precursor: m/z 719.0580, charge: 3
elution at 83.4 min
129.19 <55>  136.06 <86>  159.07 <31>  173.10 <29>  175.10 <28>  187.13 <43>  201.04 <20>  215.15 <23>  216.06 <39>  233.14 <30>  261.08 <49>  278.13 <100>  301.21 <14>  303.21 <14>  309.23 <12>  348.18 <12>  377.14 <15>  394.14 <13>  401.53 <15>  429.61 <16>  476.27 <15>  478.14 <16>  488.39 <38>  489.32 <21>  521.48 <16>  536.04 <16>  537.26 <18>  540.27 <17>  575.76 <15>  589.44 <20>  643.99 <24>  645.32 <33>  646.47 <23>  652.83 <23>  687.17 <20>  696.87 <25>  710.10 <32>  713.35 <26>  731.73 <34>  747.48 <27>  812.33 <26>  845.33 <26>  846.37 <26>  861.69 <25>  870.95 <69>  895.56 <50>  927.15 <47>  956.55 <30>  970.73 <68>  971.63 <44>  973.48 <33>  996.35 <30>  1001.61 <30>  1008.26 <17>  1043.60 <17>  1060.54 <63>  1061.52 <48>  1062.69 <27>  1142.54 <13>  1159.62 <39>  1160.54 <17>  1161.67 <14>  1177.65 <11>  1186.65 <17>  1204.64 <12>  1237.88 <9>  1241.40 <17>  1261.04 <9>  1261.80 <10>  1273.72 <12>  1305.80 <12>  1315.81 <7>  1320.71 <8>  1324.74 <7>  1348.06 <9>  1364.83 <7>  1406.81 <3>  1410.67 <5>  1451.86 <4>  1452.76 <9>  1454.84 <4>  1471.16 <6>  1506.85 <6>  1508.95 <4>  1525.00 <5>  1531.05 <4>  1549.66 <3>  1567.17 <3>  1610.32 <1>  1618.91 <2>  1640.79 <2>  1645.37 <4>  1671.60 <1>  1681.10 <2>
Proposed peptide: TNSLVFRELVEELHPLMK (confidence 0.99)
Modifications: none
Bonds covered: 9 of 17
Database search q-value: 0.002
Organism: Mus musculus
Observed mass: 2154.152 Da
Ions assigned:
- 216.06: b2+
- 261.08: y2-NH3+
- 278.13: y2+
- 303.21: b3+
- 488.39: y4+
- 645.32: b11++ or b6-NH3+
- 713.35: precursor-H2O+++
- 747.48: y12++
- 870.95: y14++
- 927.15: y15++
- 970.73: y16++
- 996.35: y8+
- 1060.54: b9+
- 1061.52: b9+ M+1
- 1159.62: b10+
- 1160.54: b10+ M+1
- 1640.79: y13+

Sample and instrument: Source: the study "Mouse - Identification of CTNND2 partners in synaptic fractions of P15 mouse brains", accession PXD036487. Taxon: Mus musculus. Recorded for this sample: strain: Swiss; material: brain synaptic membrane fraction; time: postnatal day 15. Peptides were generated by digestion with trypsin. Spectra were recorded on Orbitrap Fusion using HCD fragmentation. Fragments were measured at unit resolution, so match them within 0.5 m/z.